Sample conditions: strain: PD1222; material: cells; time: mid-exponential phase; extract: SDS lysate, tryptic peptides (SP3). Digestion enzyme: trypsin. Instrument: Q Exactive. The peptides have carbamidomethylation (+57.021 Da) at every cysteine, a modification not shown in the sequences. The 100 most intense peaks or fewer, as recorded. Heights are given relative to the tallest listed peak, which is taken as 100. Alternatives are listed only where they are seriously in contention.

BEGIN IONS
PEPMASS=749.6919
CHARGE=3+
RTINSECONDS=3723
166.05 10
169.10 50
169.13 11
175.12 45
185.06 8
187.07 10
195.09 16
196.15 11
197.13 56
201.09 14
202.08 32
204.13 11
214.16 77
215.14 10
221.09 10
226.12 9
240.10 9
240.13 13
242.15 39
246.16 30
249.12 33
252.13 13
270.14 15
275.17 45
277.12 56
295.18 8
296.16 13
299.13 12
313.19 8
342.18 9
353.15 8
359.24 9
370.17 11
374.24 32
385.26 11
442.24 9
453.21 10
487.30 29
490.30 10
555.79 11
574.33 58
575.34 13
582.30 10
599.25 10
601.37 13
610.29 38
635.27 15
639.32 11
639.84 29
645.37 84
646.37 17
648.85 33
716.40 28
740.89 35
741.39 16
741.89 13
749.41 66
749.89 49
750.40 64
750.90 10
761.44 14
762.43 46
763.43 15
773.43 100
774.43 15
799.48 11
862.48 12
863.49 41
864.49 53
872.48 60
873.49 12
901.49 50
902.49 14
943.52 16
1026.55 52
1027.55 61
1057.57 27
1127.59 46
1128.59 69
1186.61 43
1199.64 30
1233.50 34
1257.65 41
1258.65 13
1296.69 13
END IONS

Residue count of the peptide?
Length: 22 residues.

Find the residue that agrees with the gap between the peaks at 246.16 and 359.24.
The spacing comes out at 113.08. That corresponds to leucine or isoleucine (L/I), residue mass 113.08.

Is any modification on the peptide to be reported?
No, nothing to report.

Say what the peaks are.
175.12 y1 +R, 246.16 y2 +A, 359.24 y3 +L, 487.30 y4 +Q, 574.33 y5 +S, 645.37 y6 +A, 773.43 y7 +Q, 901.49 y8 +Q, 1186.61 y11 +GDI, 1257.65 y12 +A, 221.09 b2 +YG, 635.27 b6, 1233.50 b13, 442.24 y8-H2O 2+, 226.12 GPA internal, 313.19 QLA internal, 575.34 y5 iso1, 646.37 y6 iso1, 774.43 y7 iso1, 902.49 y8 iso1, 1258.65 y12 iso1

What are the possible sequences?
{"YGEEGVSNGPAGDIQQASQLAR": 0.99}
Looks chimeric with: SNPATYTGAFTPIR (2+), giving 202.08 b2, 299.13 b3, 370.17 b4, 385.26 y3, 862.48 y8